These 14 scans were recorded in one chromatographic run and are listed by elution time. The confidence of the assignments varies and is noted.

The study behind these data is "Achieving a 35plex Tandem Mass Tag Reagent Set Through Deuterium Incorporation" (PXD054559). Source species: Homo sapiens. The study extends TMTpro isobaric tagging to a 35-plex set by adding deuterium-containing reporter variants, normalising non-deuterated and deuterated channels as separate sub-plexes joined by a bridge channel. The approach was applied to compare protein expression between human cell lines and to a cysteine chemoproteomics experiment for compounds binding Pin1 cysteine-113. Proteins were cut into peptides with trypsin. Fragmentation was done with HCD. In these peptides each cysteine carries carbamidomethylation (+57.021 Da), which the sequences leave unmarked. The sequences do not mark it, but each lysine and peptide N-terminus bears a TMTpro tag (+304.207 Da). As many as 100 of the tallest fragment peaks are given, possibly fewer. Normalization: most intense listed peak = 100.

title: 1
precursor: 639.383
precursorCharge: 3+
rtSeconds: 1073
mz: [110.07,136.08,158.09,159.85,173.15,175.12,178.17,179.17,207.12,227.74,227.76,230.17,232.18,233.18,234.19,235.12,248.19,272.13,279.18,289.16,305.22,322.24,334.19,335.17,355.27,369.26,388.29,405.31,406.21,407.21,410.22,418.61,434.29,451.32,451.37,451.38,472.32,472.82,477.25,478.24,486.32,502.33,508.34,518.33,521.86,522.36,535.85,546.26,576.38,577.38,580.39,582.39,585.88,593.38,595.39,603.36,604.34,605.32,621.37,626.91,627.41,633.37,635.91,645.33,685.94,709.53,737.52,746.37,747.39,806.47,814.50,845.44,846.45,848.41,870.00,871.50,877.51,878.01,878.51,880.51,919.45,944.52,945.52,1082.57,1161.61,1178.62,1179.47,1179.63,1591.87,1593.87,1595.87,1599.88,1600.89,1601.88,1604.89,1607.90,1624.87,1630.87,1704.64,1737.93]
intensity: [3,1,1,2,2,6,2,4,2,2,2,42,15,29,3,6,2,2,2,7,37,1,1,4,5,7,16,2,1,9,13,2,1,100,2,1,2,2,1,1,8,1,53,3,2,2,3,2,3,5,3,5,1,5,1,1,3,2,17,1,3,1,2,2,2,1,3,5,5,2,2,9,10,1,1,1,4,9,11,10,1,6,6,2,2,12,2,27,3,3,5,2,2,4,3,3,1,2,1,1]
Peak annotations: y1 (175.12), y2 (289.16), y5 (546.26), y6 (645.33), y7 (746.37), y8 (845.44), y9 (944.52), y11 (1178.62), b1 (737.52), b1++ (369.26), b3++ (486.32), b4++ (535.85), b6++ (635.91), y1-NH3 (158.09), y2-NH3 (272.13), y11-NH3 (1161.61), b5-H2O++ (576.38), b6-H2O++ (626.91), b6-NH3++ (627.41), a1 (709.53), parent-NH3+++ (633.37), H immonium (110.07), whole tag (305.22), y8 iso1 (846.45), y9 iso1 (945.52), y11 iso1 (1179.63)
Proposed peptide: KPHVVTVAGENR as its M+1 isotope
Certainty: high, 90%
Matched intensity: 27%

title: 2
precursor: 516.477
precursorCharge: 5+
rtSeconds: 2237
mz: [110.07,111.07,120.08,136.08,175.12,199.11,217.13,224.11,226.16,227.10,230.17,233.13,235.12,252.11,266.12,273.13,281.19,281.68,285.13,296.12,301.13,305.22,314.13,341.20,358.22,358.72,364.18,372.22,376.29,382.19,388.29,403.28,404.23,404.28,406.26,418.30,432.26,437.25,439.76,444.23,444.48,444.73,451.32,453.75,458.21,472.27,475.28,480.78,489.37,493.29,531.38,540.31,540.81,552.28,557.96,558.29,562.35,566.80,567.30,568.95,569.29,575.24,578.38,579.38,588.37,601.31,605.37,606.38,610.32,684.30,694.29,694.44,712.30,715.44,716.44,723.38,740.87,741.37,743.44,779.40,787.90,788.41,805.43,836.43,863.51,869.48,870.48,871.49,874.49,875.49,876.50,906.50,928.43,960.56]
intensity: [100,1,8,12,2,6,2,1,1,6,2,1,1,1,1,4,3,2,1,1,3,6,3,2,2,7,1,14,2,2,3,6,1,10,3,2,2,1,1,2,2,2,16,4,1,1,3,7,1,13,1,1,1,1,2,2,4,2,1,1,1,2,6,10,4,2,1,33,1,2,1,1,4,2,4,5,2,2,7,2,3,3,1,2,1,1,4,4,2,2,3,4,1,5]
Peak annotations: y1 (451.32), y1++ (226.16), y2 (579.38), y3 (716.44), y3++ (358.72), y4 (863.51), y4++ (432.26), y5 (960.56), y5++ (480.78), y9++ (723.38), y10++ (787.90), y11++ (836.43), y11+++ (557.96), b1 (406.26), b2 (493.29), b3 (606.38), b4 (743.44), b4++ (372.22), b5 (906.50), b5++ (453.75), b7++ (566.80), b8++ (610.32), b10++ (740.87), y2-NH3 (562.35), y2-NH3++ (281.68), y5-NH3++ (472.27), y10-NH3++ (779.40), b2-H2O (475.28), b3-H2O (588.37), b8-H2O++ (601.31), a3 (578.38), a4 (715.44), internal PE-CO (199.11), internal NH-CO (224.11), internal PE (227.10), internal HP (235.12), internal NH (252.11), internal HQ (266.12), internal HY-CO (273.13), internal FH (285.13), internal PES-H2O (296.12), internal HY (301.13), internal PES (314.13), internal HPF (382.19), internal PESFN (575.24), internal PESFNH (712.30), H immonium (110.07), F immonium (120.08), Y immonium (136.08), whole tag (305.22), y11+++ iso1 (558.29), b10++ iso1 (741.37), y10++ iso1 (788.41)
Proposed peptide: TSLHYPESFNHPFHQK as its M+1 isotope
Certainty: very high, 99%
Matched intensity: 81%

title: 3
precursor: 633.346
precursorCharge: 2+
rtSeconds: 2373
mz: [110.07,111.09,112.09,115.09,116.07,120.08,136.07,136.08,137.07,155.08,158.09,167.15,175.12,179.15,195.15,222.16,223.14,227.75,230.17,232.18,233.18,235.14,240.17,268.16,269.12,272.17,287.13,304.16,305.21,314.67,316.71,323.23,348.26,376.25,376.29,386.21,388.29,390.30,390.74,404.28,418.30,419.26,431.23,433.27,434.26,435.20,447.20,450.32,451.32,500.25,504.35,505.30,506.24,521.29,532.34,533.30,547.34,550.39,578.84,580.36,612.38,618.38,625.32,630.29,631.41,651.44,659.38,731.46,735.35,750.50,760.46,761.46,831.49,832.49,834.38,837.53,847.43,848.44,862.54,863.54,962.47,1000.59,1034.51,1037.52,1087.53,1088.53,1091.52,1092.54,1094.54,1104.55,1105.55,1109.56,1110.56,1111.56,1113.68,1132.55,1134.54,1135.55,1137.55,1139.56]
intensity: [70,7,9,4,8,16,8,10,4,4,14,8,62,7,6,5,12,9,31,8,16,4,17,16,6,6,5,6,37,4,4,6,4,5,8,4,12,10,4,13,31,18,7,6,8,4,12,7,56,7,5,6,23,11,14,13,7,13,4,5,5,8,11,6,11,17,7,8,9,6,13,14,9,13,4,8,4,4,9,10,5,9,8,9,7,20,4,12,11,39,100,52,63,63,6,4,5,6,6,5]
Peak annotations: y1 (175.12), y2 (304.16), y3 (435.20), y4 (506.24), y7 (847.43), b1 (419.26), b2 (532.34), b3 (631.41), b4 (760.46), b5 (831.49), y1-NH3 (158.09), y2-NH3 (287.13), a2 (504.35), R-NH3 immonium (112.09), whole tag (305.21)
Proposed peptide: NIVEAMER
Certainty: high, 90%
Matched intensity: 17% | Specificity: one end was not made by the enzyme

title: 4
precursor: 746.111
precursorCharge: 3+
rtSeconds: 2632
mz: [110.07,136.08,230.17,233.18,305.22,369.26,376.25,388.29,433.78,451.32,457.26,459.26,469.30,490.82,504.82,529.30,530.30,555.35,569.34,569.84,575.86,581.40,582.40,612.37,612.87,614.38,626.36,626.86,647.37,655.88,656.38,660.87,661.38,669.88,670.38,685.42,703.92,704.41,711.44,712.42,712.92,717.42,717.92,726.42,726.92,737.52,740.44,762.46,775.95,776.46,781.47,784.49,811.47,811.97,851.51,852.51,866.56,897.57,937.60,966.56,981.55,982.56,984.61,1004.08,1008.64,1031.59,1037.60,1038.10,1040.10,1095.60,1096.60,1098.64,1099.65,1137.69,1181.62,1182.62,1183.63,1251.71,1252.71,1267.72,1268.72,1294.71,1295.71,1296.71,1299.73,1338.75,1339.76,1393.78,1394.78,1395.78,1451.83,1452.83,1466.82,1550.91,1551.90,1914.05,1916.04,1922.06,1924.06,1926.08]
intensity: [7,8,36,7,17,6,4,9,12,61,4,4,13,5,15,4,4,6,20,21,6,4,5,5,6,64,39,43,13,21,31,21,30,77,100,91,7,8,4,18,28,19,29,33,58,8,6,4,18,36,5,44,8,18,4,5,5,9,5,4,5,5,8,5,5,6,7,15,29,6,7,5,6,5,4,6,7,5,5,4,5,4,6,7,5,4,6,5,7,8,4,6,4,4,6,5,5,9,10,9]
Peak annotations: y1 (451.32), y2 (614.38), y3 (685.42), y4 (784.49), y5 (897.57), y6 (984.61), y7 (1098.64), y10+++ (457.26), b1 (737.52), b1++ (369.26), b2 (866.56), b2++ (433.78), b3 (937.60), b3++ (469.30), b4 (1008.64), b4++ (504.82), b5 (1137.69), b5++ (569.34), b6 (1251.71), b6++ (626.36), b7 (1338.75), b7++ (669.88), b8 (1451.83), b8++ (726.42), b9 (1550.91), b9++ (775.95), b10++ (811.47), b7-H2O++ (660.87), b8-H2O++ (717.42), Y immonium (136.08), whole tag (305.22), b5++ iso1 (569.84), b6++ iso1 (626.86), b7-H2O++ iso1 (661.38), b7++ iso1 (670.38), b8-H2O++ iso1 (717.92), b8++ iso1 (726.92), b9++ iso1 (776.46), b10++ iso1 (811.97), y7 iso1 (1099.65), b6 iso1 (1252.71), b7 iso1 (1339.76), b8 iso1 (1452.83), b9 iso1 (1551.90)
Proposed peptide: KEAAENSLVAYK as its M+1 isotope
Certainty: high, 90%
Matched intensity: 68%

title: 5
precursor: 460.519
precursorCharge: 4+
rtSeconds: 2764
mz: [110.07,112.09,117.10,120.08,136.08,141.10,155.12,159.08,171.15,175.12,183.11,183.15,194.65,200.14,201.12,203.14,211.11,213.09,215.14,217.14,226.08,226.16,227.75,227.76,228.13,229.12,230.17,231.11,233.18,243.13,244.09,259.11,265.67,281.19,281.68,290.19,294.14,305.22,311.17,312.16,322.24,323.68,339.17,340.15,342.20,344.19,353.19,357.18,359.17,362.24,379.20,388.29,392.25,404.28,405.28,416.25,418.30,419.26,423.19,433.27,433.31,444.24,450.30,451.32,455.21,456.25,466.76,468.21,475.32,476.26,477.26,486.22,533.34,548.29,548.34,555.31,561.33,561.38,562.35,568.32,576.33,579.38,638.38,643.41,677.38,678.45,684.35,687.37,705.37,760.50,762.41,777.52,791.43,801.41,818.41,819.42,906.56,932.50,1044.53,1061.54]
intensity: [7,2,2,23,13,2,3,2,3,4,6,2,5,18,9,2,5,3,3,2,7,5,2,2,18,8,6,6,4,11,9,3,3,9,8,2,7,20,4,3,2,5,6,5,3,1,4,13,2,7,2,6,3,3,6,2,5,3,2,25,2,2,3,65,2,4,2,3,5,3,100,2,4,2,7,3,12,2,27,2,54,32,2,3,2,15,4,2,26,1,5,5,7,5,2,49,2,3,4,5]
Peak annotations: y1 (451.32), y1++ (226.16), y2 (579.38), y2++ (290.19), y3 (678.45), y4 (777.52), y5 (906.56), b1 (362.24), b2 (477.26), b3 (576.33), b4 (705.37), b5 (819.42), b6 (932.50), b7 (1061.54), y1-H2O (433.31), y2-NH3 (562.35), y2-NH3++ (281.68), y4-NH3 (760.50), b4-H2O (687.37), b5-H2O (801.41), b7-NH3 (1044.53), a3 (548.34), a4 (677.38), internal NI-CO (200.14), internal VE-CO (201.12), internal VE-H2O (211.11), internal IE-CO (215.14), internal EN-H2O (226.08), internal NI (228.13), internal VE (229.12), internal IE (243.13), internal EN (244.09), internal ENI-H2O (339.17), internal IEV (342.20), internal ENI (357.18), internal VENI (456.25), internal ENIE (486.22), whole tag (305.22)
Proposed peptide: GDVENIEVVQK as its M+1 isotope
Certainty: very high, 99%
Matched intensity: 68%

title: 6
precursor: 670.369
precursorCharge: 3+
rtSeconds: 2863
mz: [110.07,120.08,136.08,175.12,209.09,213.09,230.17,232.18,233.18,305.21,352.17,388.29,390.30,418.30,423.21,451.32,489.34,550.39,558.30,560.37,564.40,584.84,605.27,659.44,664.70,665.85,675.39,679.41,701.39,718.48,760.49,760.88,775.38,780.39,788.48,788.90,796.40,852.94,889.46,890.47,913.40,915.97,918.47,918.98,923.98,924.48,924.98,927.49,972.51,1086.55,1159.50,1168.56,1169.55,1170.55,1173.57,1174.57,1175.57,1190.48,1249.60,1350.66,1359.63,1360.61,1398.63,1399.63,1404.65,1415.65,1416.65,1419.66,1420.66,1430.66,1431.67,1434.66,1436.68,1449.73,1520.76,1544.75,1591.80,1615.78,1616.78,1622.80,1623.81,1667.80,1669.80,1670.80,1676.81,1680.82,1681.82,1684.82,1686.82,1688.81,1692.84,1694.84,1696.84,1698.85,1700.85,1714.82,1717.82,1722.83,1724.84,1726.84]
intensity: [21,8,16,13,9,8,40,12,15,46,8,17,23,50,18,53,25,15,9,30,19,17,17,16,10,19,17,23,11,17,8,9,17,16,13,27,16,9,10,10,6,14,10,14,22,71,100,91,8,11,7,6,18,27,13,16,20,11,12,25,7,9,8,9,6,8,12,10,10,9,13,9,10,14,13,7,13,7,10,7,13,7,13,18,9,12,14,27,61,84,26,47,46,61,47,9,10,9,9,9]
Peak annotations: y1 (451.32), y3 (679.41), y6 (972.51), y7 (1086.55), y8 (1249.60), y9 (1350.66), y10 (1449.73), y11 (1520.76), y11++ (760.88), y12 (1591.80), y12++ (796.40), b1 (418.30), b2 (489.34), b3 (560.37), b4 (659.44), b5 (760.49), a1 (390.30), parent-NH3+++ (664.70), Y immonium (136.08), whole tag (305.21)
Proposed peptide: LAAVTYNGVDNNK, carrying a sodium ion in place of a proton (+21.982 Da) at an undetermined site
Certainty: high, 90%

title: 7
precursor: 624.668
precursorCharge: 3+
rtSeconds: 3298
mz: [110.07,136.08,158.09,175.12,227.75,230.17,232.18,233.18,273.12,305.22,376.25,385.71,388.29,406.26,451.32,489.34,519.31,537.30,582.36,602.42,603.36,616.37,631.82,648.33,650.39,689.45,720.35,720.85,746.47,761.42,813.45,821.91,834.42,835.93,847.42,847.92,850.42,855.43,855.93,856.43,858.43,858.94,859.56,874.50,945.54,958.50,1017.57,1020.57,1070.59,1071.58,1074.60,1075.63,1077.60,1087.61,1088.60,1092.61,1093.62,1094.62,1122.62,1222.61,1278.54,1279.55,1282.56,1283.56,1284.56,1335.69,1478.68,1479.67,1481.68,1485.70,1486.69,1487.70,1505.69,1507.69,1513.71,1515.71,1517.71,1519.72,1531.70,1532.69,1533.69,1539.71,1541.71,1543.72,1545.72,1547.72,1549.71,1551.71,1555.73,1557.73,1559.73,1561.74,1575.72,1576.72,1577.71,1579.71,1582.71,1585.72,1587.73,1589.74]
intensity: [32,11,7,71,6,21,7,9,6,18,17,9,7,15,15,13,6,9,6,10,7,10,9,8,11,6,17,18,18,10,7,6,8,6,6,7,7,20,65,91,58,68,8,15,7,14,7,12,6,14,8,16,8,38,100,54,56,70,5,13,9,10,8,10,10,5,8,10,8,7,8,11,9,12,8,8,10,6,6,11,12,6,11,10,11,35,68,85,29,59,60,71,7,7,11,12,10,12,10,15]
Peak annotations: y1 (451.32), y2 (582.36), y5 (958.50), y7 (1222.61), y8 (1335.69), b1 (406.26), b2 (537.30), b3 (650.39), b4 (813.45), Y immonium (136.08), whole tag (305.22)
Proposed peptide: TMLYTPQEMK plus a sodium ion in place of a proton (+21.982 Da), site not determined
Certainty: low, 40%

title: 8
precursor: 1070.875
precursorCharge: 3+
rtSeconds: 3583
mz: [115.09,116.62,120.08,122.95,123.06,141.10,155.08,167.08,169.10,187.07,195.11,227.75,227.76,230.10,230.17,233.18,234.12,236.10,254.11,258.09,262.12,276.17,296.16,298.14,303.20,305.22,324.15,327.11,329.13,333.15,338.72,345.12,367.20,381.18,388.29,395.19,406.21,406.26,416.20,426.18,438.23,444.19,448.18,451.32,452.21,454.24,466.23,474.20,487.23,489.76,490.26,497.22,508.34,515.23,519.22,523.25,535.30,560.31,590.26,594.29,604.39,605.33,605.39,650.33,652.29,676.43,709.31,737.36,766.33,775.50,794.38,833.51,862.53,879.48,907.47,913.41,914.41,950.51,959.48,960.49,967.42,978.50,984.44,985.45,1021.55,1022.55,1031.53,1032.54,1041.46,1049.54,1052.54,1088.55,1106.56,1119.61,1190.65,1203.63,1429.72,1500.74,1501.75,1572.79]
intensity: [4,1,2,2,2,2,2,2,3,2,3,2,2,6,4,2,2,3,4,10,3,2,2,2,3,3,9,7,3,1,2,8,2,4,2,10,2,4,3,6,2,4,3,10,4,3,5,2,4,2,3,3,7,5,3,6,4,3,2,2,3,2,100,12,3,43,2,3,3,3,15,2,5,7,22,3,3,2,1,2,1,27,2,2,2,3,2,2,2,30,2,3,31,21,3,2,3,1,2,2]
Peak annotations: y1 (451.32), y2 (508.34), y3 (605.39), y3++ (303.20), y4 (676.43), y4++ (338.72), y5 (775.50), y6 (862.53), y7 (1022.55), y8 (1119.61), y8++ (560.31), y9 (1190.65), b1 (406.26), b2 (535.30), b3 (650.33), b4 (737.36), b5 (794.38), b6 (907.47), b7 (978.50), b8 (1049.54), b9 (1106.56), b10 (1203.63), b12 (1429.72), b13 (1500.74), b7-H2O (960.49), b8-H2O (1031.53), b9-H2O (1088.55), a6 (879.48), a7 (950.51), a8 (1021.55), internal AP-CO (141.10), internal GP (155.08), internal AP (169.10), internal GE (187.07), internal PP (195.11), internal PC-CO (230.10), internal NF-CO (234.12), internal PC (258.09), internal NF (262.12), internal PEA (298.14), internal PPE (324.15), internal PCS-H2O (327.11), internal APC (329.13), internal NFA (333.15), internal PCS (345.12), internal GPPE (381.18), internal PPEA (395.19), internal PCSV (444.19), internal GENF (448.18), internal PPEAA (466.23), internal PCSVA (515.23), internal PPEAAG (523.25), F immonium (120.08), whole tag (305.22), b8-H2O iso1 (1032.54), b13 iso1 (1501.75)
Proposed peptide: TEDSGLAAGPPEAAGENFAPCSVAPGK as its M+2 isotope
Certainty: high, 95%
Other possibilities: TEDSGLAAGPPEAAGEN[+0.9840]FAPCSVAPGK as its M+1 isotope - very low, 5%
Either deamidation, or the instrument picked a heavier isotope.
Matched intensity: 82%

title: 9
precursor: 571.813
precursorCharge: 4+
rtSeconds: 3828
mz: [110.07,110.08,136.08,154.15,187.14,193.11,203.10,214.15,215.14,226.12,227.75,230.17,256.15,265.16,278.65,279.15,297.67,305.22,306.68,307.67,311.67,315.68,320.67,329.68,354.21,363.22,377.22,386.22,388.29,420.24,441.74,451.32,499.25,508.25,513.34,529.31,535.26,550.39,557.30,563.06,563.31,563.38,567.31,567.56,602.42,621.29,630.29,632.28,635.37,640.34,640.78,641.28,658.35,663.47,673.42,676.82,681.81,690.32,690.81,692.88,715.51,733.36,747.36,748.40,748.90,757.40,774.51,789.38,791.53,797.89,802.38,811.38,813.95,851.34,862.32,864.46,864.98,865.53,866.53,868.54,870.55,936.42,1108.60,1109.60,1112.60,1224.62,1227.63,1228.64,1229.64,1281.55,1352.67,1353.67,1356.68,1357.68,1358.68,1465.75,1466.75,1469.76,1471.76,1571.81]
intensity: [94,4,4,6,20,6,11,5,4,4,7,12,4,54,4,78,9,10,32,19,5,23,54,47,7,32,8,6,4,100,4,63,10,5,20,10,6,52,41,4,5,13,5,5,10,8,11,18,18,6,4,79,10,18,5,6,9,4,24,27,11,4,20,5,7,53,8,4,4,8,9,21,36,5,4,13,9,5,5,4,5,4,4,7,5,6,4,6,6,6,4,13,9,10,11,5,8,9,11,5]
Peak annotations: y1 (451.32), y2 (550.39), y3 (663.47), y4 (791.53), y8++ (635.37), y9++ (692.88), y10++ (757.40), y11++ (813.95), b1 (420.24), b2 (557.30), b2++ (279.15), b3 (658.35), b3++ (329.68), b4++ (386.22), b6++ (508.25), b8 (1281.55), b8++ (641.28), b9++ (690.81), b10++ (747.36), b11++ (811.38), y4-NH3 (774.51), y10-H2O++ (748.40), y10-NH3++ (748.90), b3-H2O (640.34), b3-H2O++ (320.67), b4-H2O++ (377.22), b5-H2O++ (441.74), b6-H2O++ (499.25), b8-H2O++ (632.28), b9-H2O++ (681.81), b11-H2O++ (802.38), a2 (529.31), parent-H2O++++ (567.31), parent-NH3++++ (567.56), internal TL-CO (187.14), internal TL (215.14), H immonium (110.07), whole tag (305.22)
Proposed peptide: DHTLEDEDVIQIVK with a sodium ion in place of a proton (+21.982 Da); the site is not settled
Certainty: high, 90%

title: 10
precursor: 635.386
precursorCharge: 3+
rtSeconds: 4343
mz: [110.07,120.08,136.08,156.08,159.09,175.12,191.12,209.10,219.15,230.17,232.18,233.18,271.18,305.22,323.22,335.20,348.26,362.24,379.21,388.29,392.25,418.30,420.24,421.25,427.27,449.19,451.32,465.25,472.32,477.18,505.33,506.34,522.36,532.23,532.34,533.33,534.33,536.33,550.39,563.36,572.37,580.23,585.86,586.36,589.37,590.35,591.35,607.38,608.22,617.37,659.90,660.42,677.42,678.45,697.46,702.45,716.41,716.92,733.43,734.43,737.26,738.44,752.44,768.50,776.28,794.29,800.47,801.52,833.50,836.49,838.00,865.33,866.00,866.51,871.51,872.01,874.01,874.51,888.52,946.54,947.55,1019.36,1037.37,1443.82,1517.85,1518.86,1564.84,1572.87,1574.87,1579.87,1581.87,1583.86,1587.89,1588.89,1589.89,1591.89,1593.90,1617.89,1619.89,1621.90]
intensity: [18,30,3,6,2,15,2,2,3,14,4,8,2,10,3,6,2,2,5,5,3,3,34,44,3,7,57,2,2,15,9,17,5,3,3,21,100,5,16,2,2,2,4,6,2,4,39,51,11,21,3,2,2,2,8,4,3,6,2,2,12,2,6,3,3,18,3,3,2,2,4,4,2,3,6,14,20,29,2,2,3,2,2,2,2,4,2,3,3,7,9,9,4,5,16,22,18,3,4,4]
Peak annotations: y1 (175.12), y4 (472.32), y5 (586.36), y6 (733.43), y8 (946.54), b1 (362.24), b4++ (536.33), b5++ (585.86), b7++ (716.41), y2-NH3 (271.18), F immonium (120.08), Y immonium (136.08), whole tag (305.22), b7++ iso1 (716.92), y6 iso1 (734.43), y8 iso1 (947.55)
Proposed peptide: GYKNVFNALIR as its M+1 isotope
Certainty: high, 85%
Matched intensity: 10%

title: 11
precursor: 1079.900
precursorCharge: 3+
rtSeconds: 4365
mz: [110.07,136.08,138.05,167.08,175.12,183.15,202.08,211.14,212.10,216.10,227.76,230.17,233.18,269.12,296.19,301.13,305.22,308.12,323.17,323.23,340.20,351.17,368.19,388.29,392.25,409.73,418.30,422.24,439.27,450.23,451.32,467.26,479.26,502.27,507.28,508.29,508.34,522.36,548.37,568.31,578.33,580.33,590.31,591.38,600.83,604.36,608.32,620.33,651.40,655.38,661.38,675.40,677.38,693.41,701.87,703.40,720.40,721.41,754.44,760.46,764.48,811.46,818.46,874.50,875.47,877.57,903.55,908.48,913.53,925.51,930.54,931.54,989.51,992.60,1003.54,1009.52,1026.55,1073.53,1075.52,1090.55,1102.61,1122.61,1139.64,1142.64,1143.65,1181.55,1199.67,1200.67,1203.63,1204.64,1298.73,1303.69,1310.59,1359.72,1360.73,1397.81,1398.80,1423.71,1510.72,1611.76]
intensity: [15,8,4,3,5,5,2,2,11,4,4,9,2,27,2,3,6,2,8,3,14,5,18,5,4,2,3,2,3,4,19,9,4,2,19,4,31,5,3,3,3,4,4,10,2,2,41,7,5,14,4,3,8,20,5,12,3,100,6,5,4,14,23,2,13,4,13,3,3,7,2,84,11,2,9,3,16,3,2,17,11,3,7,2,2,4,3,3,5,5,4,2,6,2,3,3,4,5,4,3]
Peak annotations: y1 (451.32), y2 (508.34), y3 (655.38), y5 (875.47), y6 (989.51), y7 (1090.55), y8 (1203.63), y10 (1423.71), b1 (392.25), b2 (507.28), b3 (608.32), b4 (721.41), b5 (818.46), b6 (931.54), b8 (1142.64), b9 (1199.67), b10 (1298.73), b11 (1397.81), y3-CH4SO (591.38), y4-CH4SO (754.44), y5-CH4SO (811.46), y6-CH4SO (925.51), y7-CH4SO (1026.55), y7-NH3 (1073.53), y8-CH4SO (1139.64), y10-CH4SO (1359.72), b3-H2O (590.31), b4-H2O (703.40), b6-H2O (913.53), a3 (580.33), a4 (693.41), a6 (903.55), internal IP-CO (183.15), internal NS (202.08), internal IP (211.14), internal PN (212.10), internal TN (216.10), internal PNG (269.12), internal SGY (308.12), internal PNGV (368.19), internal PIPN (422.24), internal PNGVV (467.26), internal PIPNG (479.26), internal PNGVVT (568.31), internal PIPNGV (578.33), Y immonium (136.08), whole tag (305.22), b8 iso1 (1143.65), b9 iso1 (1200.67), y8 iso1 (1204.64), y10-CH4SO iso1 (1360.73)
Proposed peptide: SDTIPIPNGVVTNNSGYITNGYM[+15.9949]GK as its M+1 isotope
Certainty: high, 95%
Matched intensity: 74%

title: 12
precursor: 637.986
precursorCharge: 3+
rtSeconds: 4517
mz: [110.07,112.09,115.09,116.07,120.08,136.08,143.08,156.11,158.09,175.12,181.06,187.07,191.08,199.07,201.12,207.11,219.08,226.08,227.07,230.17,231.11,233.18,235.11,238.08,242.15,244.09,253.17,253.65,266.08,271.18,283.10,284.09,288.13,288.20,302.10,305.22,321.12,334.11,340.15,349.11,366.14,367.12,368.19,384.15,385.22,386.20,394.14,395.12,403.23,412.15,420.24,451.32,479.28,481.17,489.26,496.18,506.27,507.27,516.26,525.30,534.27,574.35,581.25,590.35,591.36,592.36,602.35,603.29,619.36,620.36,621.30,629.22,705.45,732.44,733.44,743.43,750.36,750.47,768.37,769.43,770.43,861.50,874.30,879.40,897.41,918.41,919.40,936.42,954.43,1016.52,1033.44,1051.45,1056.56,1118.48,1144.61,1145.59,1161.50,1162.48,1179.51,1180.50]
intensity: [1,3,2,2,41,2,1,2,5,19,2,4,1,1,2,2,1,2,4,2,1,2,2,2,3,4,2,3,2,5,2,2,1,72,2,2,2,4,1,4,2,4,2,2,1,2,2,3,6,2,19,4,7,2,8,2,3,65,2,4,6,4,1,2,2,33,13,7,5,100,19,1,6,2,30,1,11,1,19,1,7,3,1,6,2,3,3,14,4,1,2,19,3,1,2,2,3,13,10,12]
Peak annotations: no ion series assigned
Proposed peptide: unidentified

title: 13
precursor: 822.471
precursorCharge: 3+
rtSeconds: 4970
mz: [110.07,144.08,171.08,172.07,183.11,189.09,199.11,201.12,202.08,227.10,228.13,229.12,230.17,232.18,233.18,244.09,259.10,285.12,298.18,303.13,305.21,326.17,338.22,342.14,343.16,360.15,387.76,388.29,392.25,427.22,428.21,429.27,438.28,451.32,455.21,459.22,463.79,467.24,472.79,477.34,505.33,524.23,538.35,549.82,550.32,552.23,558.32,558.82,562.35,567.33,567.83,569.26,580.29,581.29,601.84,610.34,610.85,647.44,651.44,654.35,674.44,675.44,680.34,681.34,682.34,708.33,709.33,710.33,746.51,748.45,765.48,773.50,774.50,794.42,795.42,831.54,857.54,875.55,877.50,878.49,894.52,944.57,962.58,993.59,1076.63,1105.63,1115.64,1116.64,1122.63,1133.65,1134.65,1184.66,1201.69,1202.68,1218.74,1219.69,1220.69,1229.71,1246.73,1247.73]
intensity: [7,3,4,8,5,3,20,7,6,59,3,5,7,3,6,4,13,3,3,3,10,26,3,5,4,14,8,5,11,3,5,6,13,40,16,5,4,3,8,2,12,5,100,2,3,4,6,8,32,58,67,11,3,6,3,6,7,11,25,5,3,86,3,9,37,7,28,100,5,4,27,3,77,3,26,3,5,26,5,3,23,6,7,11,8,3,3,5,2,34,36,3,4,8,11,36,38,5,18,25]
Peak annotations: y1 (451.32), y2 (538.35), y3 (651.44), y4 (765.48), y5 (894.52), y6 (993.59), y7 (1122.63), y8 (1219.69), y8++ (610.34), b1 (392.25), b2 (505.33), b3 (562.35), b4 (675.44), b5 (774.50), b6 (875.55), b7 (962.58), b8 (1076.63), b9 (1133.65), b10 (1246.73), y4-NH3 (748.45), y8-NH3++ (601.84), b6-H2O (857.54), b7-H2O (944.57), b9-H2O (1115.64), b10-NH3 (1229.71), a2 (477.34), a4 (647.44), a5 (746.51), a10 (1218.74), internal NG-CO (144.08), internal TS-H2O (171.08), internal NG (172.07), internal VT-H2O (183.11), internal TS (189.09), internal PE-CO (199.11), internal VT (201.12), internal SN (202.08), internal PE (227.10), internal NL (228.13), internal EV (229.12), internal EN (244.09), internal SNG (259.10), internal TSN-H2O (285.12), internal TSN (303.13), internal PEV (326.17), internal VEN (343.16), internal TSNG (360.15), internal PEVE (455.21), internal PEVEN (569.26), internal PEVENL (682.34), whole tag (305.21), y8++ iso1 (610.85), b9 iso1 (1134.65), y8 iso1 (1220.69), b10 iso1 (1247.73)
Proposed peptide: SLGLVTSNGLPEVENLSK
Certainty: high, 90%
Matched intensity: 68% | Specificity: one end was not made by the enzyme

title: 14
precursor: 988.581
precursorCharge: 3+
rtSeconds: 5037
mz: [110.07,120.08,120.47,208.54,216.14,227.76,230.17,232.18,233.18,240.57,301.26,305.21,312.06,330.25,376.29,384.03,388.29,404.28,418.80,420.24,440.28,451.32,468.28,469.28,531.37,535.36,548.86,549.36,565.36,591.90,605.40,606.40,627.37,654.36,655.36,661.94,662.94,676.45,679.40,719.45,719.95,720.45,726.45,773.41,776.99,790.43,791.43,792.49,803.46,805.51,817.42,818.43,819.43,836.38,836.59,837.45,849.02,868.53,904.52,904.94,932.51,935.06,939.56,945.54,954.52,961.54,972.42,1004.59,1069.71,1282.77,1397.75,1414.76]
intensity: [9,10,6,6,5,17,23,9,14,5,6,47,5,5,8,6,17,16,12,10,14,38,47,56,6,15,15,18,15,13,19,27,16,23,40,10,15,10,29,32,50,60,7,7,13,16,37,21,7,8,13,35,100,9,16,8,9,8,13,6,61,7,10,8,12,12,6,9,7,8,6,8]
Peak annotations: y1 (451.32), y2 (565.36), y3 (679.40), y4 (792.49), y5 (939.56), b1 (404.28), b2 (836.59), b2++ (418.80), b4++ (548.86), b5++ (605.40), b6++ (661.94), b7++ (719.45), a1 (376.29), F immonium (120.08), whole tag (305.21), b4++ iso1 (549.36), b7++ iso1 (719.95), b7++ iso2 (720.45)
Proposed peptide: VKPYIIDLGSGNGTFLNNK as its M+1 isotope
Certainty: high, 95%
Matched intensity: 33%